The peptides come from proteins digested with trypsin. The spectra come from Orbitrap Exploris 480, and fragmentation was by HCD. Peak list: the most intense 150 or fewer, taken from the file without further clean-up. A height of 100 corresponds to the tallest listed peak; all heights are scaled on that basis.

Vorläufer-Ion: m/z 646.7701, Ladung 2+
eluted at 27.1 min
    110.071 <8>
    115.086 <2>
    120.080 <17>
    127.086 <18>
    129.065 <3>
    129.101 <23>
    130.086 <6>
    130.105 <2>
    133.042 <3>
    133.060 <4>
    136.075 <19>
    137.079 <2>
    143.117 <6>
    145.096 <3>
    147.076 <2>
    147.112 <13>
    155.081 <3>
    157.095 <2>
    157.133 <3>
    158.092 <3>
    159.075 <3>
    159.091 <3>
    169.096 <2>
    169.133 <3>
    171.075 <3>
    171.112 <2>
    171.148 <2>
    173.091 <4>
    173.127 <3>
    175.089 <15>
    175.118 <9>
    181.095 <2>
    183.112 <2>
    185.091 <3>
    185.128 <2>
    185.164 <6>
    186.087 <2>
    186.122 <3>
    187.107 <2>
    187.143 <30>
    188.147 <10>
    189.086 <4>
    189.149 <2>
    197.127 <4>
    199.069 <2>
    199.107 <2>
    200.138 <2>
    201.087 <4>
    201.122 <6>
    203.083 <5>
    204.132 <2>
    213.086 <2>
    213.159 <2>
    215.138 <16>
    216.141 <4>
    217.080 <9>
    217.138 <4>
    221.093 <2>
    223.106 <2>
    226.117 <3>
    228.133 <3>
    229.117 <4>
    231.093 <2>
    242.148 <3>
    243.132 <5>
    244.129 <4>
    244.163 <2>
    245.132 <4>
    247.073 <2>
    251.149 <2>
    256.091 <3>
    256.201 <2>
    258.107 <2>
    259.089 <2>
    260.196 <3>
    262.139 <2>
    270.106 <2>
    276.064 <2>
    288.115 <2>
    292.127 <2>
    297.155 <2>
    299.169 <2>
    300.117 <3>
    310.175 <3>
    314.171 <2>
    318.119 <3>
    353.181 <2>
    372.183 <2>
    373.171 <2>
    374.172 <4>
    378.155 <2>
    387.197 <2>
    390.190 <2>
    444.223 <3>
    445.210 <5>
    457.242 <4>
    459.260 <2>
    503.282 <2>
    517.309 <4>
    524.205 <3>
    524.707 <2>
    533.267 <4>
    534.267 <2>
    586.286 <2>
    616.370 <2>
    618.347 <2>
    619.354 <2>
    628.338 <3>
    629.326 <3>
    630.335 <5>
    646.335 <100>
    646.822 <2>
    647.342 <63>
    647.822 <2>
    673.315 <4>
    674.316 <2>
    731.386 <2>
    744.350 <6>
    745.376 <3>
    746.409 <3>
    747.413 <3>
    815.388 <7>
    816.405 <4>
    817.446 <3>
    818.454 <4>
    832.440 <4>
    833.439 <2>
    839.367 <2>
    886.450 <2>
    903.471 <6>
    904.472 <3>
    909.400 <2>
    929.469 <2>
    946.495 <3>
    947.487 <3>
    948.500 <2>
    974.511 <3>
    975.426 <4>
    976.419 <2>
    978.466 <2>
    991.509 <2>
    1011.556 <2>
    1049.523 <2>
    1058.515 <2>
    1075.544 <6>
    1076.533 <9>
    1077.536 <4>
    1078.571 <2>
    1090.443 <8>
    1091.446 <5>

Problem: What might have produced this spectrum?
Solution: AMDC[Carbamidomethyl]AASEFYK
Probability: 99%

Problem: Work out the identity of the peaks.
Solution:
imm(F): 120.080
y1-18: 129.101
y1-17: 130.086
y1-18 iso1: 130.105
imm(C(cam)): 133.042
imm(Y): 136.075
imm(Y) iso1: 137.079
y1: 147.112
a2: 175.089
b2: 203.083
int ASE-18: 270.106
int ASE: 288.115
y2: 310.175
y3: 457.242
y4: 586.286
y5: 673.315
y5 iso1: 674.316
y6: 744.350
y7: 815.388
y8: 975.426
y9: 1090.443
y9 iso1: 1091.446

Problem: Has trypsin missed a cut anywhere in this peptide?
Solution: It has none.